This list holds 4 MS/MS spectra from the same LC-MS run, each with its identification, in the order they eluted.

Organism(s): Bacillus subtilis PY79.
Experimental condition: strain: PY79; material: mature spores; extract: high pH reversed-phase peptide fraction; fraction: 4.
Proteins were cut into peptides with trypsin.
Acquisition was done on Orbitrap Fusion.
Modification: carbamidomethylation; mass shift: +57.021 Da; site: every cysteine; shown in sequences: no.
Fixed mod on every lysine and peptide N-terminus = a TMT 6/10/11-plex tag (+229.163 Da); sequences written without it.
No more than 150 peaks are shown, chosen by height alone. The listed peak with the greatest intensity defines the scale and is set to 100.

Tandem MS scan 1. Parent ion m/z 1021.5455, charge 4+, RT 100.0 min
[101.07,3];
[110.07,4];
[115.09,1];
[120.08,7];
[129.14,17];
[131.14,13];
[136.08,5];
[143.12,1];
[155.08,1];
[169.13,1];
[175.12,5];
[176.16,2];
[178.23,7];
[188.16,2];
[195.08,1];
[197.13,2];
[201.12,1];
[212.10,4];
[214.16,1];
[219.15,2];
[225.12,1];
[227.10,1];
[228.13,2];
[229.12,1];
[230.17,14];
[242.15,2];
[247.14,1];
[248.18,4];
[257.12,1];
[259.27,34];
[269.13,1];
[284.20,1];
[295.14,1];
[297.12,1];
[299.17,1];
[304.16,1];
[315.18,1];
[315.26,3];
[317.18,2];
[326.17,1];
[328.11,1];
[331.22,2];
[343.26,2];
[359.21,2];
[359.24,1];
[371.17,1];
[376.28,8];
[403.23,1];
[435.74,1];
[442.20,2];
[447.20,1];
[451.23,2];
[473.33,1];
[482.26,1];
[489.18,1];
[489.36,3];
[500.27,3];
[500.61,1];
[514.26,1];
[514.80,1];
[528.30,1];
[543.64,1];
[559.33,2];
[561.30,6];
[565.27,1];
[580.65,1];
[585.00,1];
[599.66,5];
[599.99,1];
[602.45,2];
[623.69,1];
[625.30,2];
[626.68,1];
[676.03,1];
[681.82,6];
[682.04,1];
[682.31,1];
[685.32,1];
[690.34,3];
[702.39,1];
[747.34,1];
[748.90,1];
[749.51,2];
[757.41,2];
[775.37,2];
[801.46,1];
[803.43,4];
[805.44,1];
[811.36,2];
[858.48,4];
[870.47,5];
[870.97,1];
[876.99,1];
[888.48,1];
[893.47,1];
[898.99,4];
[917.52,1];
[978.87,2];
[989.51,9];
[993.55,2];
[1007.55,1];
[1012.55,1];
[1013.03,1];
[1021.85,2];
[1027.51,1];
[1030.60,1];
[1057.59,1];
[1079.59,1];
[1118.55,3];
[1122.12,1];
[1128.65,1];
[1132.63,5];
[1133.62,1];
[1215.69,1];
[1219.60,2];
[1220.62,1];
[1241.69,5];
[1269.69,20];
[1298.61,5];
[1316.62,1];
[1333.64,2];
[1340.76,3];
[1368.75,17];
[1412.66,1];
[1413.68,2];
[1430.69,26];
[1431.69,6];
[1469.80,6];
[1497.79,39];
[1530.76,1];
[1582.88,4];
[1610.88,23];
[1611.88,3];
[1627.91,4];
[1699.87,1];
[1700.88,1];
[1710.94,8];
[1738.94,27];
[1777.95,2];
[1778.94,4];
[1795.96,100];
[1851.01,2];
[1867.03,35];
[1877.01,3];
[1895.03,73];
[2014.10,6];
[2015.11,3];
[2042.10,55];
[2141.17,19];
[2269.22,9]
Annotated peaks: 175.12 y1 +R; 304.16 y2 +E; 403.23 y3 +V; 561.30 y5 +GT; 690.34 y6 +E; 803.43 y7 +L; 989.51 y8 +W; 1118.55 y9 +E; 1219.60 y10 +T; 1333.64 y11 +N; 1430.69 y12 +P; 1699.87 y15 +GLV; 359.21 b1 +E; 775.37 b5; 1132.63 b6 +K; 1269.69 b7 +H; 1368.75 b8 +V; 1497.79 b9 +E; 1610.88 b10 +L; 1738.94 b11 +Q; 1795.96 b12 +G; 1895.03 b13 +V; 2042.10 b14 +F; 2141.17 b15 +V; 2269.22 b16 +Q; 1316.62 y11-NH3; 1413.68 y12-NH3; 1777.95 b12-H2O; 1778.94 b12-NH3; 1877.01 b13-H2O; 1012.55 b14-H2O^2; 1013.03 b14-NH3^2; 331.22 a1; 1241.69 a7; 1340.76 a8; 1469.80 a9; 1582.88 a10; 1710.94 a11; 1867.03 a13; 2014.10 a14; 169.13 int(VP-CO); 197.13 int(VP); 201.12 int(TV); 212.10 int(PN); 214.16 int(LQ-CO); 219.15 int(VF-CO); 228.13 int(VQ); 229.12 int(VE); 242.15 int(LQ); 247.14 int(VF); 284.20 int(IGL); 299.17 int(LQG); 442.20 int(PNTE); 101.07 imm(Q); 110.07 imm(H); 120.08 imm(F); 230.17 cleaved tag; 129.14 reporter; 131.14 reporter; 1133.62 b6 13C; 1431.69 y12 13C; 1611.88 b10 13C; 1700.88 y15 13C; 2015.11 a14 13C
Putative peptide: ETGEEKHVELQGVFVQIGLVPNTEWLEGTVER via the M+2 peak, probability 0.95

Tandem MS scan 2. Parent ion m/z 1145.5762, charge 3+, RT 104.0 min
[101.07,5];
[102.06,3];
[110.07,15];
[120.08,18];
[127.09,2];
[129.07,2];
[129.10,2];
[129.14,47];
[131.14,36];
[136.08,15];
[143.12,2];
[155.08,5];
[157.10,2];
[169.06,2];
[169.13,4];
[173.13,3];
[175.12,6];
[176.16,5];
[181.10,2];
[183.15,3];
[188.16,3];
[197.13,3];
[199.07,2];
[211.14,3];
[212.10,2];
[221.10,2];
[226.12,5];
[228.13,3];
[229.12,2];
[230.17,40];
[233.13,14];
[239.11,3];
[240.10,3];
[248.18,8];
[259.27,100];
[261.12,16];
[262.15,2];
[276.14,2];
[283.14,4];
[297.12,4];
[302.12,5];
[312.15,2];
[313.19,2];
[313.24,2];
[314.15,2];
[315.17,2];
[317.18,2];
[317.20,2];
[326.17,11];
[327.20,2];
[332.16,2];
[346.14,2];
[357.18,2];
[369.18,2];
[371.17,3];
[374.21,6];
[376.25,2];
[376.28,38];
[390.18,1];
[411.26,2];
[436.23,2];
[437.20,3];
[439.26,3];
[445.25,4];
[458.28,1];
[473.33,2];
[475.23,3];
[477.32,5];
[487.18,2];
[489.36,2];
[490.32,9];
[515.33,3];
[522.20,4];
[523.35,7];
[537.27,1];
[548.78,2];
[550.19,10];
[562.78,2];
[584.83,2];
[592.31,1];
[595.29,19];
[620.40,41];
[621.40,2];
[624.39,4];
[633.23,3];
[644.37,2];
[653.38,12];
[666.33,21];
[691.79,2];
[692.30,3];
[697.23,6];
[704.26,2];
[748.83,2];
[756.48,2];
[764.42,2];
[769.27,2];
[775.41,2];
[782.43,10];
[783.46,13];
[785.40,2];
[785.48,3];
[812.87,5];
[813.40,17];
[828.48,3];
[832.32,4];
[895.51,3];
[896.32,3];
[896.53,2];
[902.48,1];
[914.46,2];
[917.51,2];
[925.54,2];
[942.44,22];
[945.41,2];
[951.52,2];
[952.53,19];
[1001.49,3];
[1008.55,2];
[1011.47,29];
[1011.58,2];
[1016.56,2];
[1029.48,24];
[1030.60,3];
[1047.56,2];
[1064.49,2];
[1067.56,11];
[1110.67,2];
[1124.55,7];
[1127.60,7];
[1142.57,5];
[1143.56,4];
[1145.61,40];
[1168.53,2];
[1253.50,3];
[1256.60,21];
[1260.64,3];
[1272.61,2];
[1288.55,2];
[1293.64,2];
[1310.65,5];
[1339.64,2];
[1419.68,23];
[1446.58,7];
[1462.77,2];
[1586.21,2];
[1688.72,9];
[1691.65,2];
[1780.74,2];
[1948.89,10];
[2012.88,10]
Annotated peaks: 376.28 y1 +K; 490.32 y2 +N; 653.38 y3 +Y; 782.43 y4 +E; 895.51 y5 +I; 952.53 y6 +G; 1067.56 y7 +D; 1310.65 y9 +NE; 317.20 b1 +S; 595.29 b3 +YD; 666.33 b4 +A; 813.40 b5 +F; 942.44 b6 +E; 1029.48 b7 +S; 1142.57 b8 +I; 1256.60 b9 +N; 1419.68 b10 +Y; 764.42 y4-H2O; 439.26 y5-H2O^2; 1011.47 b7-H2O; 1124.55 b8-H2O; 785.40 a5; 1001.49 a7; 315.17 int(SIN); 357.18 int(INE); 374.21 int(PYI); 445.25 int(PYIA); 592.31 int(PYIAF); 102.06 imm(E); 120.08 imm(F); 136.08 imm(Y); 230.17 cleaved tag; 129.14 reporter; 131.14 reporter
Putative peptide: SYDAFESINYPYIAFINEDGIEYNK via the M+1 peak, probability 0.99

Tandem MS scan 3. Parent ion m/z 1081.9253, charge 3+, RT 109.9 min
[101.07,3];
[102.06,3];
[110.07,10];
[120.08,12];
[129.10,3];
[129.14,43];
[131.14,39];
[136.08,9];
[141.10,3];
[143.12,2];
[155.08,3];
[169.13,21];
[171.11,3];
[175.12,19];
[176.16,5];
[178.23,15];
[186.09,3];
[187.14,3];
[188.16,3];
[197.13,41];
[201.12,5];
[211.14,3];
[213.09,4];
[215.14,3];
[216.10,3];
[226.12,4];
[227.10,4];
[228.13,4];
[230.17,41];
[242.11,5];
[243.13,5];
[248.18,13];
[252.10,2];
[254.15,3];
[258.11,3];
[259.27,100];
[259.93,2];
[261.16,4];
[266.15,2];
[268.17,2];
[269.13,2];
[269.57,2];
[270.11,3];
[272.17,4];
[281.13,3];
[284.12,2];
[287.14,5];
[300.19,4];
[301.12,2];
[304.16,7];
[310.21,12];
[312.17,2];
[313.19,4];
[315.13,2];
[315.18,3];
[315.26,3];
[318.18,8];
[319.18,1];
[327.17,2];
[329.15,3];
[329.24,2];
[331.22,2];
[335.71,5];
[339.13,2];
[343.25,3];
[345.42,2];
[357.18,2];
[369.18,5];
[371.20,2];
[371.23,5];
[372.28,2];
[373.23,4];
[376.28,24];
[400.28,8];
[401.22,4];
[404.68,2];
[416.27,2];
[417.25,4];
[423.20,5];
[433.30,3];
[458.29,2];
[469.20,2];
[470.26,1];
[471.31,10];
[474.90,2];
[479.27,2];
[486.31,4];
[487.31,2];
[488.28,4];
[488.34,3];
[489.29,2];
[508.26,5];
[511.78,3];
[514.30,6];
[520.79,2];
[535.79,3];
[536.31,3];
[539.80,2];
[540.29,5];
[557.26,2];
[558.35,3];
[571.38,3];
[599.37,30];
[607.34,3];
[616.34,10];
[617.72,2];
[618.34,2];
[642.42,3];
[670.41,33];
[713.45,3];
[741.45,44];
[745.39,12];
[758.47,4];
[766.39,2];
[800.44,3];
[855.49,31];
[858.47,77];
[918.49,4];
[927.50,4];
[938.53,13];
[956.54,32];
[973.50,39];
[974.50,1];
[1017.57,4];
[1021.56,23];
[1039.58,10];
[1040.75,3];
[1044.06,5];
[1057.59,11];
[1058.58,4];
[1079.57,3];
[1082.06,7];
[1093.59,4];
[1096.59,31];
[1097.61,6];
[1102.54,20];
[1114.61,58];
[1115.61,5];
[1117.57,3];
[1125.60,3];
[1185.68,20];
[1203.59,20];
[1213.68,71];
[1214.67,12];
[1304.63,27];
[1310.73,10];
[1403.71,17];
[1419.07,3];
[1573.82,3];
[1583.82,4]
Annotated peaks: 175.12 y1 +R; 304.16 y2 +E; 417.25 y3 +I; 488.28 y4 +A; 616.34 y5 +Q; 745.39 y6 +E; 858.47 y7 +I; 973.50 y8 +N(+0.98); 1102.54 y9 +E; 1203.59 y10 +T; 1304.63 y11 +T; 1403.71 y12 +V; 1573.82 y14 +GI; 1093.59 y20^2; 400.28 b2 +GI; 471.31 b3 +A; 599.37 b4 +Q; 670.41 b5 +A; 741.45 b6 +A; 855.49 b7 +N; 956.54 b8 +T; 1057.59 b9 +T; 1114.61 b10 +G; 1213.68 b11 +V; 1310.73 b12 +P; 287.14 y2-NH3; 938.53 b8-H2O; 1039.58 b9-H2O; 1096.59 b10-H2O; 372.28 a2; 571.38 a4; 642.42 a5; 713.45 a6; 1185.68 a11; 143.12 int(GI-CO); 169.13 int(VP-CO); 171.11 int(GI); 186.09 int(AN); 197.13 int(VP); 201.12 int(VT); 215.14 int(IE-CO); 216.10 int(NT); 243.13 int(IE); 254.15 int(GVP); 258.11 int(EQ); 261.16 int(IF); 310.21 int(PVI); 313.19 int(IAQ); 318.18 int(IFG); 329.15 int(EQA); 371.20 int(IEQ); 371.23 int(GIVT); 514.30 int(PVIFG); 101.07 imm(Q); 102.06 imm(E); 120.08 imm(F); 230.17 cleaved tag; 129.14 reporter; 131.14 reporter; 319.18 int(IFG) 13C; 489.29 y4 13C; 974.50 y8 13C; 1115.61 b10 13C; 1214.67 b11 13C
Putative peptide: GIAQAANTTGVPVIFGIVTTEN(+0.98)IEQAIER via the M+1 peak, probability 0.90

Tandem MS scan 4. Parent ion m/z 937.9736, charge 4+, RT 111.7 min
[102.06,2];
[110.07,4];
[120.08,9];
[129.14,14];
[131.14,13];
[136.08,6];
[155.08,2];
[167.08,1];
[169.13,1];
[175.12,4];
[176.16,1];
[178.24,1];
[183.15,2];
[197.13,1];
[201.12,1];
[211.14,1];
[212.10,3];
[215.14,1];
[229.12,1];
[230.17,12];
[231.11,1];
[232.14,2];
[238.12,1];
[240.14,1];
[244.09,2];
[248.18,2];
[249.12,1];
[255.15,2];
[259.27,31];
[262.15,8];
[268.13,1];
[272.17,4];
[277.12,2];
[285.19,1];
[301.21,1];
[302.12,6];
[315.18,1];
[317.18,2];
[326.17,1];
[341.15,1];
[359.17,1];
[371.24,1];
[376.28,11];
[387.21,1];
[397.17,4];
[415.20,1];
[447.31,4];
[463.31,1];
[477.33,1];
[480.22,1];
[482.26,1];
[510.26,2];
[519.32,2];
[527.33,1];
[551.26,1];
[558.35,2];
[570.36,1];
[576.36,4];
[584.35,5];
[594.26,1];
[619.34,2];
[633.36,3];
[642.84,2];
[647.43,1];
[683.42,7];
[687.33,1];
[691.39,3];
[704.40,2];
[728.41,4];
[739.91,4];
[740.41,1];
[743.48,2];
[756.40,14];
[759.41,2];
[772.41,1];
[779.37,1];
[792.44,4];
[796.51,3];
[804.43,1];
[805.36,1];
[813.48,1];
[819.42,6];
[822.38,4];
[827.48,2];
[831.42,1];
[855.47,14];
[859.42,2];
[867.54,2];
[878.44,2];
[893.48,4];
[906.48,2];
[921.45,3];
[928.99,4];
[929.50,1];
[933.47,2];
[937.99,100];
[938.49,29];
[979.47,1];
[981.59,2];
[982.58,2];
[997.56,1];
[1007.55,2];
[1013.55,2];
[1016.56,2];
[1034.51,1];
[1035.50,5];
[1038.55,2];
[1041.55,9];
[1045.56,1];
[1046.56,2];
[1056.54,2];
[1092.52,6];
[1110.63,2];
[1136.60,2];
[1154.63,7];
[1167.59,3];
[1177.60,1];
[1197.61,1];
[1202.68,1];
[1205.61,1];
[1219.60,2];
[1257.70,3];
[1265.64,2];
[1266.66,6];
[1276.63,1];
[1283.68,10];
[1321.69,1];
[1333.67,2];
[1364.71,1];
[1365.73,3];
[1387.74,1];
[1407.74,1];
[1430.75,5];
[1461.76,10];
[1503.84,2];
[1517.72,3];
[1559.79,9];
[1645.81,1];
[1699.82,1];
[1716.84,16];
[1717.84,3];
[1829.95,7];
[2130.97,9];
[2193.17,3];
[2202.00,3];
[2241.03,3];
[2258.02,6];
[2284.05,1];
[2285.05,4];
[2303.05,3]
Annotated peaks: 175.12 y1 +R; 272.17 y2 +P; 371.24 y3 +V; 527.33 y5 +GV; 584.35 y6 +G; 683.42 y7 +V; 796.51 y8 +I; 867.54 y9 +A; 981.59 y10 +N; 1110.63 y11 +E; 1257.70 y12 +F; 619.34 b4; 756.40 b5 +H; 855.47 b6 +V; 1041.55 b7 +W; 1154.63 b8 +I; 1283.68 b9 +E; 1430.75 b10 +F; 1559.79 b11 +E; 255.15 y2-NH3; 1266.66 b9-NH3; 728.41 a5; 827.48 a6; 1013.55 a7; 341.15 int(EPN); 102.06 imm(E); 110.07 imm(H); 120.08 imm(F); 230.17 cleaved tag; 129.14 reporter; 131.14 reporter
Putative peptide: GQFGHVWIEFEPNEEGAGFEFENAIVGGVVPR via the M+2 peak, probability 0.95